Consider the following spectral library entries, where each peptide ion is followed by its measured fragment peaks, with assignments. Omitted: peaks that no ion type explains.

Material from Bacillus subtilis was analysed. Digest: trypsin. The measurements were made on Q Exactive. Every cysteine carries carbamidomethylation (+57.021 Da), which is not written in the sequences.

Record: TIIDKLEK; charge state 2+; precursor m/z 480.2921
129.102, 14% (y1-H2O+) / 130.086, 5% (y1-NH3+) / 147.113, 7% (y1+) / 187.144, 100% (a2+) / 197.128, 2% (b2-H2O+) / 215.138, 21% (b2+) / 244.129, 4% (int(DK)) / 276.156, 2% (y2+)
357.215, 3% (int(IDK)) / 373.223, 5% (y6++) / 389.238, 4% (y3+) / 429.768, 3% (y7++) / 470.299, 5% (int(IIDK)) / 517.334, 8% (y4+) / 632.360, 14% (y5+) / 727.434, 3% (y6-H2O+)
745.444, 54% (y6+)
ID confidence: near certain

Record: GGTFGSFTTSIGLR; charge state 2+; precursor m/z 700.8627
120.081, 100% (imm(F)) / 175.118, 22% (y1+) / 188.102, 5% (a3+) / 198.088, 16% (b3-H2O+) / 207.112, 34% (int(SF-CO)) / 216.096, 19% (b3+) / 221.128, 18% (int(TF-CO)) / 235.107, 29% (int(SF))
249.122, 10% (int(TF)) / 345.154, 12% (b4-H2O+) / 345.221, 15% (y3+) / 402.177, 5% (b5-H2O+) / 458.304, 5% (y4+) / 489.212, 5% (b6-H2O+) / 545.330, 13% (y5+) / 646.380, 23% (y6+)
894.497, 34% (y8+) / 981.527, 41% (y9+) / 1020.552, 18% (y10-H2O+) / 1185.617, 10% (y11+)
ID confidence: near certain

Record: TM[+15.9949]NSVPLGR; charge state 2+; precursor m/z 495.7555
175.118, 18% (y1+) / 185.091, 14% (b2-CH4SO+) / 232.139, 14% (y2+) / 249.088, 35% (b2+) / 432.154, 12% (b4-H2O+) / 442.275, 90% (y4+) / 463.751, 21% (parent-CH4SO++) / 541.341, 13% (y5+)
628.370, 28% (y6+) / 725.390, 15% (y7-NH3+) / 742.421, 100% (y7+)
ID confidence: near certain

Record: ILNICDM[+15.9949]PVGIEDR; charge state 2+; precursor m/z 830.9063
175.118, 29% (y1+) / 199.178, 45% (a2+) / 200.139, 41% (int(LN-CO)) / 227.175, 43% (b2+) / 228.133, 31% (int(LN)) / 290.142, 19% (y2+) / 341.216, 100% (b3+) / 419.186, 27% (y3+)
423.095, 13% (int(CDM[+15.9949])) / 454.300, 6% (b4+) / 589.292, 58% (y5+) / 785.421, 81% (y7+) / 868.453, 13% (y8-CH4SO+) / 932.455, 21% (y8+) / 1047.471, 32% (y9+) / 1207.494, 63% (y10+)
1320.581, 21% (y11+) / 1434.610, 10% (y12+)
ID confidence: near certain

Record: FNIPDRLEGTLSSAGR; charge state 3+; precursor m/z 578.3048
102.055, 2% (imm(E)) / 120.081, 56% (imm(F)) / 159.076, 3% (int(GT)) / 175.118, 6% (y1+) / 187.071, 1% (int(EG)) / 213.085, 2% (int(PD)) / 234.125, 3% (a2+) / 245.091, 10% (b2-NH3+)
262.120, 53% (b2+) / 358.175, 2% (b3-NH3+) / 390.210, 3% (y4+) / 472.259, 2% (b4+) / 477.243, 12% (y5+) / 484.737, 2% (b8-NH3++) / 573.807, 11% (y11++) / 670.853, 7% (y13-H2O++)
679.845, 100% (y13++) / 736.398, 19% (y14++) / 748.385, 6% (y8+) / 793.413, 9% (y15++)
ID confidence: near certain